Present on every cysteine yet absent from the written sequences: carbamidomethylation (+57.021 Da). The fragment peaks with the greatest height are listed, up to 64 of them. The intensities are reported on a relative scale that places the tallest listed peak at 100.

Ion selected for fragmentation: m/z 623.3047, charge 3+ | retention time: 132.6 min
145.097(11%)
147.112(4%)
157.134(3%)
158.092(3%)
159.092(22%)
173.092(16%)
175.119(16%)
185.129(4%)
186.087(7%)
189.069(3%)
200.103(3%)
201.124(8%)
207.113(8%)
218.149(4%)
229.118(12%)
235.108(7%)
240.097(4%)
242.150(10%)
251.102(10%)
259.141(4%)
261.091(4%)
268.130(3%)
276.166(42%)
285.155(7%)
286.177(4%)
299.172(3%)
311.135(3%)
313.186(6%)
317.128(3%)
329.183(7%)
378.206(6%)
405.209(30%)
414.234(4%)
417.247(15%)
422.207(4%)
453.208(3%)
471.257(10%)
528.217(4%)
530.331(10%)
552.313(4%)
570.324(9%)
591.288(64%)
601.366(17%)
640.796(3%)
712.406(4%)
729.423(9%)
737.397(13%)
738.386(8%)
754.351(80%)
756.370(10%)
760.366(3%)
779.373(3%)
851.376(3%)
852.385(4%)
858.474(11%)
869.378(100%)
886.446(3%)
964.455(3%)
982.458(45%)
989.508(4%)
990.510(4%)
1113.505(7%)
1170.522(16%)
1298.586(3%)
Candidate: TALQGVQGMLDYWETR - 0.99
Modifications: none
Formula: C82H126N22O26S
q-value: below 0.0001
What each peak is: a2 (145.097); internal AL-CO (157.134); y1-NH3 (158.092); immonium W (159.092); b2 (173.092); y1 (175.119); internal AL (185.129); internal QG (186.087); internal GM (189.069); internal LQ (242.150); y2-NH3 (259.141); y2 (276.166); internal QGV (285.155); b3 (286.177); internal LQG (299.172); internal ALQ (313.186); internal QGM (317.128); y3 (405.209); b4 (414.234); b5 (471.257); b6-H2O (552.313); b6 (570.324); y4 (591.288); y10-H2O^2 (640.796); b8-H2O (737.397); y5 (754.351); y6 (869.378); b9 (886.446); y7-H2O (964.455); y7 (982.458); y8 (1113.505); y9 (1170.522); y10 (1298.586)
Probable second peptide in the scan: IDSVSFEVMEQALAQAK (3+, m/z 622.65): y1 (147.112); y2 (218.149); b2 (229.118); y4 (417.247); y5 (530.331); y6 (601.366); y7 (729.423); y9 (989.508)

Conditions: The sample: organism: Bdellovibrio bacteriovorus; material: cells; extract: whole cell extract; method: Q Exactive, HCD, 120 min gradient. Enzymatic digestion was performed using trypsin. Fragmentation mode: HCD.